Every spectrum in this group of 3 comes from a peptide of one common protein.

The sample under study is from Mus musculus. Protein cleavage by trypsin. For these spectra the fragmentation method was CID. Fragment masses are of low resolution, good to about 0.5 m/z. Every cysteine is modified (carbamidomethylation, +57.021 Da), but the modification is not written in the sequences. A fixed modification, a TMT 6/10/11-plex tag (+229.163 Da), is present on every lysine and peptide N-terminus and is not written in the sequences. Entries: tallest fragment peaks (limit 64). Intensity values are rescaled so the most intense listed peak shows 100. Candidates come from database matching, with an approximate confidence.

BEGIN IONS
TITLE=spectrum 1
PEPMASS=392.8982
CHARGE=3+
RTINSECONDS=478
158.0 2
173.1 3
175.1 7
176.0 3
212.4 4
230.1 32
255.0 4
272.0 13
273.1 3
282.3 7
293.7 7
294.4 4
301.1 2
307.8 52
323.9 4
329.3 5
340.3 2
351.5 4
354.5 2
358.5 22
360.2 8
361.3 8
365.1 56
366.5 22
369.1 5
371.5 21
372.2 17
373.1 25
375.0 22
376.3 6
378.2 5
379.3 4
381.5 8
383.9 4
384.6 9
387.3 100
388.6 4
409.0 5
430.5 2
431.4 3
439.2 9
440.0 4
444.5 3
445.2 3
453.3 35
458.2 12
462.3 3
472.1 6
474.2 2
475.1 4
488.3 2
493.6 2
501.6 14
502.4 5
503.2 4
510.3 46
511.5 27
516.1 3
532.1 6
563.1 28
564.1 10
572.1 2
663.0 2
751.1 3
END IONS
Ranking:
1. VERPGHPR - 0.99
Explained peaks:
y1 175.1
y2 272.0
y3 409.0
y5 563.1
y5++ 282.3
y6++ 360.2
b2 458.2
b3++ 307.8
b5++ 384.6
b6++ 453.3
b7++ 501.6
a1 301.1
y5 13C 564.1

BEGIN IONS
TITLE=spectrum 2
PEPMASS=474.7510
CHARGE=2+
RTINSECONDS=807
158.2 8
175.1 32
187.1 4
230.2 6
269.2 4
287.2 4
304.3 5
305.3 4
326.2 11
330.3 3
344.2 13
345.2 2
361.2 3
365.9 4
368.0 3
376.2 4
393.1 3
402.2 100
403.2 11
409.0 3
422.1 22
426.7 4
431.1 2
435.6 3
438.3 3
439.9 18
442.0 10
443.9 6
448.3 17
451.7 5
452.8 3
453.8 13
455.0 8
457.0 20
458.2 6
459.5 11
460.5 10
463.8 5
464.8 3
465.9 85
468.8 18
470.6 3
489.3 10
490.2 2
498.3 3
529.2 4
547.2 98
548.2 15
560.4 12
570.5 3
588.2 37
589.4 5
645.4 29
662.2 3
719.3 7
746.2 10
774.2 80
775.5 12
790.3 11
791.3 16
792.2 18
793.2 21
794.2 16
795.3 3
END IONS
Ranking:
1. GDSVGER - 0.99
Explained peaks:
y1 175.1
y2 304.3
y3 361.2
y5 547.2
y6 662.2
b1 287.2
b2 402.2
b3 489.3
b4 588.2
b5 645.4
b6 774.2
y5-H2O 529.2
prec-H2O++ 465.9
b2 13C 403.2
b3 13C 490.2
y5 13C 548.2
b4 13C 589.4

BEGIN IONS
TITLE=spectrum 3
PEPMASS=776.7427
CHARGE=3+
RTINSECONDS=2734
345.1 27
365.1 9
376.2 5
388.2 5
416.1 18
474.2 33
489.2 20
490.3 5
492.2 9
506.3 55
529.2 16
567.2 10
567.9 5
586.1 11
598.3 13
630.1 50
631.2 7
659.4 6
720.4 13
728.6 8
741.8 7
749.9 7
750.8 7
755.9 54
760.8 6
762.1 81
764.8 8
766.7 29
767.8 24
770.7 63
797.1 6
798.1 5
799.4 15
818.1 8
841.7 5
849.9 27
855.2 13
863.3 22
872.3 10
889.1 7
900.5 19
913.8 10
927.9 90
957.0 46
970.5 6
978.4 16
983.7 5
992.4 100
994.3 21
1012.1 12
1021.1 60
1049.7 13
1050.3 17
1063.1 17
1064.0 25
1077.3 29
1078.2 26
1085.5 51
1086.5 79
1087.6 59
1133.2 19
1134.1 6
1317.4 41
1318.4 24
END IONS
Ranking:
1. GELTPQRPSPFASQEEGLR - 0.99
Explained peaks:
y3 345.1
y4 474.2
y7 818.1
y8 889.1
y12 1317.4
y12++ 659.4
y15++ 849.9
y16++ 900.5
y17++ 957.0
b2 416.1
b3 529.2
b4 630.1
b6 855.2
b7++ 506.3
b9++ 598.3
b11++ 720.4
b12++ 755.9
b13++ 799.4
b14++ 863.3
b15++ 927.9
b16++ 992.4
b17++ 1021.1
b18++ 1077.3
y5-NH3 586.1
y8-NH3 872.3
b17-H2O++ 1012.1
a2 388.2
y10++ or y15+++ 567.2
prec-H2O+++ 770.7
b4 13C 631.2
y12 13C 1318.4

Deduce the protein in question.
non-specific serine/threonine protein kinase (Lmtk3, A0A3B2WCD2).

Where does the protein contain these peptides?
GDSVGER (867-873), VERPGHPR (1279-1286), GELTPQRPSPFASQEEGLR (1367-1385).

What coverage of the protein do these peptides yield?
Residues covered: 34; residues in the protein: 1446; coverage: 2%.